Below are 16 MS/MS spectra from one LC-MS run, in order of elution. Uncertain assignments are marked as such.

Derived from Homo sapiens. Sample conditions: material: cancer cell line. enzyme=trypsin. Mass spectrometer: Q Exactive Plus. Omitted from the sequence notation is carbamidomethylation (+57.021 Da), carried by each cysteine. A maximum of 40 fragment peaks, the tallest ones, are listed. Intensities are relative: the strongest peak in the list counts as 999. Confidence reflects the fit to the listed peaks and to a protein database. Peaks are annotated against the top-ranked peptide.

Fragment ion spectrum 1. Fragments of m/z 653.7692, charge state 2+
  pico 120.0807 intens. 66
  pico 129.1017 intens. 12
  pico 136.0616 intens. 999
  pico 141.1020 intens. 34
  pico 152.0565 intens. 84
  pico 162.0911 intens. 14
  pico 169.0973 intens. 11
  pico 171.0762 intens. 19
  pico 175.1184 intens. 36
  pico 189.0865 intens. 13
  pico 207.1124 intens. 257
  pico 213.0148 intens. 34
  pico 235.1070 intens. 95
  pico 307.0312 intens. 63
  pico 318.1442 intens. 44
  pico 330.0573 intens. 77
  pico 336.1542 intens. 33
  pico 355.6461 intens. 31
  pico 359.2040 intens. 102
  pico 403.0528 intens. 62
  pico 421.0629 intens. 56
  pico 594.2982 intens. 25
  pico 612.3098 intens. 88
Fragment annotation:
207.1124 → a2
359.2040 → y3
235.1070 → b2
612.3098 → y6-H3PO4
120.0807 → imm. F
318.1442 → b3-H2O
175.1184 → y1
336.1542 → b3
355.6461 → y6^2
Putative peptide: SFTSSSPSS(ph)PSR
Certainty: 65%
Next best: SFTSSSPS(ph)SPSR (confidence 20%)
Too few site-determining ions to place the modification firmly.

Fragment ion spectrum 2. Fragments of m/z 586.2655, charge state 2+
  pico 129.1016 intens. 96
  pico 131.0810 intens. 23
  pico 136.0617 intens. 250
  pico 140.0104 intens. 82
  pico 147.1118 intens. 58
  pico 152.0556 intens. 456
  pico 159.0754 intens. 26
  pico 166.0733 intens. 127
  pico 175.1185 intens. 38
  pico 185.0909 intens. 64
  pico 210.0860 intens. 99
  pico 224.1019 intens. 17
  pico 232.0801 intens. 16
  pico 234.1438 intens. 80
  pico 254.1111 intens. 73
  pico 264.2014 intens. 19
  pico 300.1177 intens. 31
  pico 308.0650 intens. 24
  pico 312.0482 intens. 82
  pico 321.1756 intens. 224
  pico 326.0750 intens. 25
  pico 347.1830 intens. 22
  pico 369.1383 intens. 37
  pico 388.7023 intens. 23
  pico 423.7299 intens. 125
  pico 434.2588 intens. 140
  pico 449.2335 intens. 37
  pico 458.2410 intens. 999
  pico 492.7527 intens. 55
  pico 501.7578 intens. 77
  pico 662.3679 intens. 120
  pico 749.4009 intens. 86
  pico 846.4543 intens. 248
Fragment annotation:
458.2410 → y9-H3PO4^2
846.4543 → y8
321.1756 → y3
434.2588 → y4
423.7299 → y8^2
662.3679 → y6
129.1016 → y1-H2O
749.4009 → y7
234.1438 → y2
501.7578 → y10-H3PO4^2
185.0909 → internal PS
147.1118 → y1
300.1177 → internal PSD
159.0754 → b2
326.0750 → b3
308.0650 → b3-H2O
131.0810 → a2
Putative peptide: ASS(ph)PSDIISSK
Certainty: 99%
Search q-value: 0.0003 | Order taken from the database: A1-S2, D6-I7

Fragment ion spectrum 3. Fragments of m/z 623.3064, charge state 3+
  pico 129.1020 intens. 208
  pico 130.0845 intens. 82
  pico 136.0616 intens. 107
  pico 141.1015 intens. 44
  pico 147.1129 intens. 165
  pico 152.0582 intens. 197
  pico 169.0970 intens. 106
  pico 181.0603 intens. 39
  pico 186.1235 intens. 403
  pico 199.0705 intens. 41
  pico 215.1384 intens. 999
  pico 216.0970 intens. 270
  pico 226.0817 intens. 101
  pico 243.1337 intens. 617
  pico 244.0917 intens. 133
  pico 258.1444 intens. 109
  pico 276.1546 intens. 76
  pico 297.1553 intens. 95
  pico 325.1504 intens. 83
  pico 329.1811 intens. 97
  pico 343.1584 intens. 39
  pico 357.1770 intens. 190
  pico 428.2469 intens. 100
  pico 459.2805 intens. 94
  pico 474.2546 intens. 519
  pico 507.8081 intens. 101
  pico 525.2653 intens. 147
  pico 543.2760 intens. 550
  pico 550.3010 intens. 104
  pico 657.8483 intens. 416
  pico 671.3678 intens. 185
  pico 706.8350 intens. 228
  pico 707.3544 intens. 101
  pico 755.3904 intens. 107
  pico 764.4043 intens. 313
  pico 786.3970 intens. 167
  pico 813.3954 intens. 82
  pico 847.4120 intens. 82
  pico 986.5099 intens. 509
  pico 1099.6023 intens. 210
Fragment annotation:
215.1384 → a2
243.1337 → b2
543.2760 → b5
474.2546 → y4
986.5099 → y9-H3PO4
657.8483 → y12-H3PO4^2
764.4043 → y14-H3PO4^2
216.0970 → internal SQ
706.8350 → y12^2
1099.6023 → y10-H3PO4
129.1020 → y1-H2O
357.1770 → b3
671.3678 → y6-H3PO4
786.3970 → y7-H3PO4
147.1129 → y1
525.2653 → b5-H2O
244.0917 → internal EN
258.1444 → y2-H2O
550.3010 → y10-H3PO4^2
226.0817 → internal EN-H2O
428.2469 → internal VSQL
329.1811 → a3
325.1504 → internal ENV-H2O
813.3954 → y14^2
130.0845 → y1-NH3
276.1546 → y2
343.1584 → internal ENV
Putative peptide: LENVSQLSLDKS(ph)PTEK
Certainty: 99%
Order taken from the database: L1-E2, Q6-S12, P13-T14

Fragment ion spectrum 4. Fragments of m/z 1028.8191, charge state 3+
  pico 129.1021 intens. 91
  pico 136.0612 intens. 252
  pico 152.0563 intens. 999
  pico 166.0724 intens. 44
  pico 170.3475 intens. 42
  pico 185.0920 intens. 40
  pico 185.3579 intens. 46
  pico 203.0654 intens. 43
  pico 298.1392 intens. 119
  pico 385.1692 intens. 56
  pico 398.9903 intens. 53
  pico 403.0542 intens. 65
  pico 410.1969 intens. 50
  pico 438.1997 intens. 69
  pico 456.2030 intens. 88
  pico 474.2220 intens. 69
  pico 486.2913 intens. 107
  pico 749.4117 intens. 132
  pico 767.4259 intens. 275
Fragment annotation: nothing assigned
Putative peptide: no confident match

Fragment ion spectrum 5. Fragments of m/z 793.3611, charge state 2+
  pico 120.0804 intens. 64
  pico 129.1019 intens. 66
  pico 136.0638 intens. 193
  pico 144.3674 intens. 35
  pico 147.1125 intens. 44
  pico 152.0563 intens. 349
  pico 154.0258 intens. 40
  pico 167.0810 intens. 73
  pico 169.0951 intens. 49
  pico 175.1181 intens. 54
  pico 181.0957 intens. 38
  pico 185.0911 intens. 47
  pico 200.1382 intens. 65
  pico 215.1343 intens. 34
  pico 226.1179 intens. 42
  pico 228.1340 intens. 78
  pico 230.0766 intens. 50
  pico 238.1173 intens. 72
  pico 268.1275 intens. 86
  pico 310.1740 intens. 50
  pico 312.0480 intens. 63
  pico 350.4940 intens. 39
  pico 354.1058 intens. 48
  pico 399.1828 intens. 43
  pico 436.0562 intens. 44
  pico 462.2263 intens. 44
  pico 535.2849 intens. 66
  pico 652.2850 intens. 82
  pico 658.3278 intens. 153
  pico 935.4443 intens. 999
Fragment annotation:
935.4443 → y8
658.3278 → y12-H3PO4^2
652.2850 → y5
167.0810 → internal PS-H2O
129.1019 → y1-H2O
120.0804 → imm. F
230.0766 → internal DN
354.1058 → b3
185.0911 → internal PS
147.1125 → y1
Putative peptide: ATT(ph)PSLPSVDNEFK
Certainty: 80%
Next best: ATTPS(ph)LPSVDNEFK (confidence 5%)
Too few site-determining ions to place the modification firmly.

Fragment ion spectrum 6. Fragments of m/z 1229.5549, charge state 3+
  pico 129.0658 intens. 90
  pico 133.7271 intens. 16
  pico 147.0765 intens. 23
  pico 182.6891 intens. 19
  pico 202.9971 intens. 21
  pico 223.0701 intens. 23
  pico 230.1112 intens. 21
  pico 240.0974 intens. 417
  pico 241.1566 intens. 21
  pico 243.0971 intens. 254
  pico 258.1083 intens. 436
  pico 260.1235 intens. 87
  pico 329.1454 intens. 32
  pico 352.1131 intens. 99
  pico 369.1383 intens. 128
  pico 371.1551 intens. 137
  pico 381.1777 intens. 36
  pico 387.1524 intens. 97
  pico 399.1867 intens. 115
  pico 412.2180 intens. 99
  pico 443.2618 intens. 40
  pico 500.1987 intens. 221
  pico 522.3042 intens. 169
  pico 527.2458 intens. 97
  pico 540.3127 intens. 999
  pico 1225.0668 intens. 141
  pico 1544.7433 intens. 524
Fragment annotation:
540.3127 → y5
243.0971 → b2
500.1987 → b4
371.1551 → b3
369.1383 → internal EQE-H2O
399.1867 → internal EPTA
527.2458 → internal PTAEQ
387.1524 → internal EQE
443.2618 → y4
329.1454 → internal AEQ
Putative peptide: (ac)-AEQEPTAEQLAQIAAENEEDEHS(ph)VNYKPPAQK
Certainty: 45%
Next best: (ac)-AEQEPT(ph)AEQLAQIAAENEEDEHSVNYKPPAQK (confidence 10%); (ac)-AEQEPTAEQLAQIAAENEEDEHSVNY(ph)KPPAQK (confidence 5%)
Too few site-determining ions to place the modification firmly.

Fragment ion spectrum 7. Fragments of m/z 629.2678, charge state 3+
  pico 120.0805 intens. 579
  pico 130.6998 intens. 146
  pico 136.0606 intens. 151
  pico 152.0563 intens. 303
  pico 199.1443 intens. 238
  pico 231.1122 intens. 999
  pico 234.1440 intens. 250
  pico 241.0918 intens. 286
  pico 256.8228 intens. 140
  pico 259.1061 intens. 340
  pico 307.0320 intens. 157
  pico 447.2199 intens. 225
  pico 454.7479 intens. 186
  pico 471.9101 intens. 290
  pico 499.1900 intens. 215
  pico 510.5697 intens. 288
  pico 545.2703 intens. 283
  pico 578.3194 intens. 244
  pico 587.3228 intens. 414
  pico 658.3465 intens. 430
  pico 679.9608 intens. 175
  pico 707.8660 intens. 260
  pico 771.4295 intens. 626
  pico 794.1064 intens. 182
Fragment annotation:
231.1122 → a2
771.4295 → y7
120.0805 → imm. F
658.3465 → y6
259.1061 → b2
241.0918 → b2-H2O
545.2703 → y5
234.1440 → y2
499.1900 → b5-H3PO4
454.7479 → y8^2
Putative peptide: (pyro)-QFGS(ph)NTS(ph)LHLLSSHSK
Certainty: 50%
Next best: (pyro)-QFGS(ph)NT(ph)SLHLLSSHSK (confidence 25%); (pyro)-QFGSNT(ph)S(ph)LHLLSSHSK (confidence 10%)
Too few site-determining ions to place the modification firmly.

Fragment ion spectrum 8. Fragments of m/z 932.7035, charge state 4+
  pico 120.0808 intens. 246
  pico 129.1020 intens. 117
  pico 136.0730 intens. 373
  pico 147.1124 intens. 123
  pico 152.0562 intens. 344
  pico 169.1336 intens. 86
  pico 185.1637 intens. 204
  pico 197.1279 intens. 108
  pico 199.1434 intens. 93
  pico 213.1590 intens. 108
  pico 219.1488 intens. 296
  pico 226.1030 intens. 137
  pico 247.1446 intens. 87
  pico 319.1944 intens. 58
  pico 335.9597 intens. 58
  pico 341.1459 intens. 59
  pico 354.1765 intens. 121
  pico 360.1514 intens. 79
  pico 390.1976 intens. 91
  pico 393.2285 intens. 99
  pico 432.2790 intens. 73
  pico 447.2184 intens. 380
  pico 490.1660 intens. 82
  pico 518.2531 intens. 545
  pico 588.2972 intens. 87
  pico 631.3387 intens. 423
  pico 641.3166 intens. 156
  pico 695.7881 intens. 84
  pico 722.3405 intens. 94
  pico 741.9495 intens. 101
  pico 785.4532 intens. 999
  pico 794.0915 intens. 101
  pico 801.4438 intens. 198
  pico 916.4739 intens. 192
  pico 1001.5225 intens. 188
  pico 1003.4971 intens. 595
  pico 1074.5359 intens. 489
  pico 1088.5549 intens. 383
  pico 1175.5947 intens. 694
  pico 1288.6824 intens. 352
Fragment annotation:
785.4532 → y7
1088.5549 → y10
185.1637 → a2
1001.5225 → y9
641.3166 → internal PVSELD
147.1124 → y1
354.1765 → internal PQQ
129.1020 → y1-H2O
213.1590 → b2
393.2285 → y7^2
432.2790 → y4
319.1944 → y3
Putative peptide: LVSPPASAAASS(ph)PSSSPSPQPVSELDLSSEPQQLTAK
Certainty: 15%
Next best: LVS(ph)PPASAAASSPSSSPSPQPVSELDLSSEPQQLTAK (confidence 10%); LVSPPASAAASSPSSS(ph)PSPQPVSELDLSSEPQQLTAK (confidence 10%); LVSPPASAAASSPSSSPS(ph)PQPVSELDLSSEPQQLTAK (confidence 10%)
Too few site-determining ions to place the modification firmly.

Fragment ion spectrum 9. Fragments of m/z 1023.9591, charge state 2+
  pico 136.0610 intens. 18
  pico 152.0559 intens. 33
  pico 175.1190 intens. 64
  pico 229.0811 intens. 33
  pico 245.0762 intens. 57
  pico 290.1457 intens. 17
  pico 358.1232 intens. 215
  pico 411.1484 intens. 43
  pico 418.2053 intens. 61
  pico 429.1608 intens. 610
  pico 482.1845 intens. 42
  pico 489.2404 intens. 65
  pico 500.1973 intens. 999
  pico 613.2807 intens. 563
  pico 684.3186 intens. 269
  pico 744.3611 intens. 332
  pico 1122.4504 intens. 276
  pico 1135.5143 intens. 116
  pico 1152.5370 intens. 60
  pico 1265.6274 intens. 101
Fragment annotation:
500.1973 → b5
429.1608 → b4
613.2807 → b6
744.3611 → y8
1122.4504 → y12
684.3186 → b7
358.1232 → b3
1265.6274 → y14-H3PO4
489.2404 → y5
175.1190 → y1
418.2053 → y4
1152.5370 → y13-H3PO4
245.0762 → internal DE
411.1484 → b4-H2O
482.1845 → b5-H2O
229.0811 → b2
290.1457 → y2
Putative peptide: (ac)-ADEAALALQPGGS(ph)PSAAGADR
Certainty: 99%
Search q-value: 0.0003 | Order taken from the database: A1-D2, L8-Q9, P10-S13, P14-A16, G18-A19

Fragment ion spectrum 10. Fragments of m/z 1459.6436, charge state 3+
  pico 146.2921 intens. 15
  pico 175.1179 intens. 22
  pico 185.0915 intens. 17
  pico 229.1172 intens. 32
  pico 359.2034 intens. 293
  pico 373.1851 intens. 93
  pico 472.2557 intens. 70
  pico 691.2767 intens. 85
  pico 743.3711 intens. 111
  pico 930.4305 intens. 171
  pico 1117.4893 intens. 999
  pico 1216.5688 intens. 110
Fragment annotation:
1117.4893 → y10
359.2034 → y3
930.4305 → y17^2
1216.5688 → y11
373.1851 → internal PFQ
691.2767 → y6
472.2557 → internal PFQV
229.1172 → b2
175.1179 → y1
185.0915 → internal PS
Putative peptide: VEYTPYEEGLHSVDVTYDGS(ph)PVPSSPFQVPVTEGCDPSR
Certainty: 25%
Next best: VEYT(ph)PYEEGLHSVDVTYDGSPVPSSPFQVPVTEGCDPSR (confidence 15%); VEYTPYEEGLHS(ph)VDVTYDGSPVPSSPFQVPVTEGCDPSR (confidence 5%)
Too few site-determining ions to place the modification firmly.

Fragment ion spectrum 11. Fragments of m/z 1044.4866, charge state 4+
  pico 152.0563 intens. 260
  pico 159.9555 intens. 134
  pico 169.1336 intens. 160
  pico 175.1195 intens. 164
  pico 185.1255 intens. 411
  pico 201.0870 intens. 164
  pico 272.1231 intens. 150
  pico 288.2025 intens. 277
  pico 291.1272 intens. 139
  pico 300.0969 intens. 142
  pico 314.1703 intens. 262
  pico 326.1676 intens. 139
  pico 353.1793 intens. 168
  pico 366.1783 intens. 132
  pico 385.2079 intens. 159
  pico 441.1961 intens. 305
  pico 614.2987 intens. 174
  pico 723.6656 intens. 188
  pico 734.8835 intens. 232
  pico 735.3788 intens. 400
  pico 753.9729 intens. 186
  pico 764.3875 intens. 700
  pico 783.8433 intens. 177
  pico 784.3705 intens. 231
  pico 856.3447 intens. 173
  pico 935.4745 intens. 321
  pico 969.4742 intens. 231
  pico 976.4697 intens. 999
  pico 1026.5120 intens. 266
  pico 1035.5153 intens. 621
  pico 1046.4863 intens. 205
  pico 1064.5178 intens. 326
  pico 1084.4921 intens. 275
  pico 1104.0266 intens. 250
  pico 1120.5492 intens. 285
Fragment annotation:
976.4697 → y8
764.3875 → y6
1035.5153 → y19-H3PO4^2
185.1255 → b2
735.3788 → y13-H3PO4^2 13C
935.4745 → b10
441.1961 → internal PVED
1120.5492 → y21-H3PO4^2
288.2025 → y2
1084.4921 → y19^2
314.1703 → b3
1104.0266 → y20-H2O^2
734.8835 → y13-H3PO4^2
353.1793 → internal APSP
175.1195 → y1
201.0870 → internal AE
385.2079 → b4
272.1231 → internal AEA
326.1676 → internal PVE
Putative peptide: LAEAPSPAPTPS(ph)PTPVEDLGPQTSTSPGRLS(ph)PDFAEELR
Certainty: 30%
Next best: LAEAPSPAPTPSPT(ph)PVEDLGPQTSTSPGRLS(ph)PDFAEELR (confidence 20%); LAEAPS(ph)PAPTPSPTPVEDLGPQTSTSPGRLS(ph)PDFAEELR (confidence 15%); LAEAPSPAPT(ph)PSPTPVEDLGPQTSTSPGRLS(ph)PDFAEELR (confidence 10%)
Too few site-determining ions to place the modification firmly.

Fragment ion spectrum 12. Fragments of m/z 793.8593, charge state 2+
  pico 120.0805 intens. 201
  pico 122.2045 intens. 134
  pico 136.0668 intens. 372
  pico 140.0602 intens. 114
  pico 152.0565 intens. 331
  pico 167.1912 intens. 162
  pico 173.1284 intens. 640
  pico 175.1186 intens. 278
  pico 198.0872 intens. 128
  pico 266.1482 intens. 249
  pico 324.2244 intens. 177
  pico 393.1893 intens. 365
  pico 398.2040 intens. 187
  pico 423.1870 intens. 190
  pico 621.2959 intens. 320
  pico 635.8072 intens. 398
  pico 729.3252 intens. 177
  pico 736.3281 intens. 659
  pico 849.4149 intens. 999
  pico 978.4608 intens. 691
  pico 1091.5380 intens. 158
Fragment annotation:
849.4149 → y7
978.4608 → y8
736.3281 → y6
173.1284 → a2
393.1893 → y3
621.2959 → y5
175.1186 → y1
398.2040 → b4-H3PO4
1091.5380 → y9
Putative peptide: TVQS(ph)LEIDLDSMR
Certainty: 75%
Next best: T(ph)VQSLEIDLDSMR (confidence 25%)
Too few site-determining ions to place the modification firmly.

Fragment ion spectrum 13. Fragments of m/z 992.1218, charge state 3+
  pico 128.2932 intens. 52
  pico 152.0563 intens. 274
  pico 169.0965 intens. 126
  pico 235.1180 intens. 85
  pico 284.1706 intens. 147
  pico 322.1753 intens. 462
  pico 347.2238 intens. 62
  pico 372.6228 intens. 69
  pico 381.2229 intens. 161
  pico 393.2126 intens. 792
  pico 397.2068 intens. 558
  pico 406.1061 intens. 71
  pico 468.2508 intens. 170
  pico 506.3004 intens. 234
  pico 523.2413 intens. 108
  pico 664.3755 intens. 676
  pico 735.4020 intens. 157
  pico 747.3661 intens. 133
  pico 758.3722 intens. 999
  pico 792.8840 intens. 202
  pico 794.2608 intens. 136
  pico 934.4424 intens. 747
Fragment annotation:
758.3722 → y14^2
393.2126 → b4
934.4424 → y18-H3PO4^2
664.3755 → y6
397.2068 → internal PALD
322.1753 → b3
506.3004 → b5
792.8840 → y15-H3PO4^2
468.2508 → y4
381.2229 → y3
284.1706 → y2
747.3661 → b8-H2O
169.0965 → internal PA
235.1180 → internal PH
Putative peptide: (pyro)-QLPALDGSLMGPES(ph)PPAQEEEAPVSPHK
Certainty: 90%
Order taken from the database: Q1-P3, D6-S14, P15-A22, P23-V24, H27-K28

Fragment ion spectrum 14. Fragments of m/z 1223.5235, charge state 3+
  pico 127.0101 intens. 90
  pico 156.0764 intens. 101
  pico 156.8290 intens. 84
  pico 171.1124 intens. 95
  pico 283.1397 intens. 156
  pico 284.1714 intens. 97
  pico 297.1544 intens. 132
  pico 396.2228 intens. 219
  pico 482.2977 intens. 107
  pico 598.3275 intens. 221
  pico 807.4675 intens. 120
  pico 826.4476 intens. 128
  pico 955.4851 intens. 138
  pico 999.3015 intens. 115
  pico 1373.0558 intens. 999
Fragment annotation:
598.3275 → y5
396.2228 → b5-H3PO4
955.4851 → y8
297.1544 → b4-H3PO4
826.4476 → y7
807.4675 → b9-H3PO4
284.1714 → y2
171.1124 → b2
Putative peptide: LGGS(ph)VLGQIPFLQNCEDEDSDEDDELDSVQHK
Certainty: 85%
Next best: LGGSVLGQIPFLQNCEDEDS(ph)DEDDELDSVQHK (confidence 5%)
Too few site-determining ions to place the modification firmly.
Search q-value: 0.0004 | Order taken from the database: L1-G2, G3-D24, L26-D27, S28-Q30, H31-K32

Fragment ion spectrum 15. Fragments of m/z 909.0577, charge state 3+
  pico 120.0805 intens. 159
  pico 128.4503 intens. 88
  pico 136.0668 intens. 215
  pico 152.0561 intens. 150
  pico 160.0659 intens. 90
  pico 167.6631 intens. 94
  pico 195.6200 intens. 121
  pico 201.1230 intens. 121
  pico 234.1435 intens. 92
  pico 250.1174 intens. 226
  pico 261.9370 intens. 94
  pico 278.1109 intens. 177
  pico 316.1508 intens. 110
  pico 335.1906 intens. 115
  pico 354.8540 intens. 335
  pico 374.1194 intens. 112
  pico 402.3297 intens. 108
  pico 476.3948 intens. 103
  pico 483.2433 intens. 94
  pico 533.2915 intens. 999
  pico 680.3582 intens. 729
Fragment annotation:
533.2915 → y5
680.3582 → y6
250.1174 → a2
278.1109 → b2
120.0805 → imm. F
335.1906 → y3
374.1194 → internal EED
234.1435 → y2
Putative peptide: NYS(ph)EVIEVDESDVEEDIFPTTSK
Certainty: 30%
Next best: NYSEVIEVDES(ph)DVEEDIFPTTSK (confidence 30%)
Too few site-determining ions to place the modification firmly.

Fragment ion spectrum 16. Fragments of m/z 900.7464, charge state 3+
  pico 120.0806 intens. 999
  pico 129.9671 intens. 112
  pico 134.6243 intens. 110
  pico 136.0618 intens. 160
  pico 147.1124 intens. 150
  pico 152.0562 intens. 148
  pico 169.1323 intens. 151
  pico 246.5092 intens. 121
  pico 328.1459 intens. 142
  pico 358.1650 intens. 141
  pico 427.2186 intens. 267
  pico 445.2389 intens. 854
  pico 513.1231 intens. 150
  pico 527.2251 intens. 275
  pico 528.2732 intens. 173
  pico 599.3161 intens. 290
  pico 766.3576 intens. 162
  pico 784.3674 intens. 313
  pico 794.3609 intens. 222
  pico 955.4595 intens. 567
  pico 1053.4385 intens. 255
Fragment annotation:
120.0806 → imm. F
445.2389 → y4
955.4595 → y9-H3PO4
784.3674 → b7
599.3161 → y6-H3PO4
527.2251 → y9^2
427.2186 → internal PTEV
1053.4385 → y9
528.2732 → y5-H3PO4
766.3576 → b7-H2O
147.1124 → y1
358.1650 → b3
Putative peptide: LEDPTEVTPGLSFFNPVCAT(ph)PNSK
Certainty: 90%
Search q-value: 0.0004 | Order taken from the database: L1-D3, P4-V7, T8-N15, P16-T20, P21-S23